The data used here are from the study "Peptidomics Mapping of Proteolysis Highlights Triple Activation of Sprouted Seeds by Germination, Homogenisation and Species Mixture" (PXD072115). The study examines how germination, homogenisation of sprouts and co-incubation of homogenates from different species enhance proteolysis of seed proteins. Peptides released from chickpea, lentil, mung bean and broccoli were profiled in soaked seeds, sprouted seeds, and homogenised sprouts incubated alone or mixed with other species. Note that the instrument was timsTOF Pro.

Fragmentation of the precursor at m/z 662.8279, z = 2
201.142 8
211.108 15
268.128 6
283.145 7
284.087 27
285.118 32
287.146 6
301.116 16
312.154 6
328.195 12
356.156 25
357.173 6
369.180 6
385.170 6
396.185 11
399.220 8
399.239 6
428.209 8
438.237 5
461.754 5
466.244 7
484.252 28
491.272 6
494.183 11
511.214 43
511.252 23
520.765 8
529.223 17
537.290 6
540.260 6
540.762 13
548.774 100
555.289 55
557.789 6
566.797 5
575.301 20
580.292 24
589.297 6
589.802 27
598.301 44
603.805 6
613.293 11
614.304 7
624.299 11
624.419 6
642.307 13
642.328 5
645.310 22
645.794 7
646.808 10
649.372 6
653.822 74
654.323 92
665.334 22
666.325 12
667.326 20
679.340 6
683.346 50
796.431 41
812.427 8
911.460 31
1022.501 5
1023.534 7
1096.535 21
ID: EVGQDIQAKAHE
Confidence: 99%
Modifications: none
Formula: C55H89N17O21
Theoretical neutral mass: 1323.6419 Da
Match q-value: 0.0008
Source protein: P24 oleosin (LOC101509783, A0A1S2XJM3)
Location: 177-188
Organism: Cicer arietinum
Residues the ladder does not order: G3-Q4
Fragment matches:
201.142 8 ?
211.108 15 b2-H2O+
268.128 6 b3-H2O+
283.145 7 ?
284.087 27 ?
285.118 32 y2+
287.146 6 ?
301.116 16 GQD internal
312.154 6 ?
328.195 12 QAK internal
356.156 25 y3+
357.173 6 QDI internal
369.180 6 ?
385.170 6 ?
396.185 11 b4-H2O+
399.220 8 ?
399.239 6 ?
428.209 8 DIQA internal
438.237 5 ?
461.754 5 ?
466.244 7 y4-H2O+
484.252 28 y4+
491.272 6 ?
494.183 11 ?
511.214 43 b5-H2O+
511.252 23 y9-H2O++
520.765 8 b10++
529.223 17 b5+
537.290 6 ?
540.260 6 y10-NH3++
540.762 13 ?
548.774 100 y10++
555.289 55 y5+
557.789 6 ?
566.797 5 ?
575.301 20 ?
580.292 24 b11-H2O++
589.297 6 b11++
589.802 27 y11-NH3++
598.301 44 y11++
603.805 6 ?
613.293 11 ?
614.304 7 ?
624.299 11 b6-H2O+
624.419 6 ?
642.307 13 b6+
642.328 5 ?
645.310 22 ?
645.794 7 ?
646.808 10 ?
649.372 6 ?
653.822 74 precursor-H2O++
654.323 92 precursor-NH3++
665.334 22 y6-H2O+
666.325 12 y6-NH3+
667.326 20 ?
679.340 6 ?
683.346 50 y6+
796.431 41 y7+
812.427 8 ?
911.460 31 y8+
1022.501 5 y9-NH3+
1023.534 7 ?
1096.535 21 y10+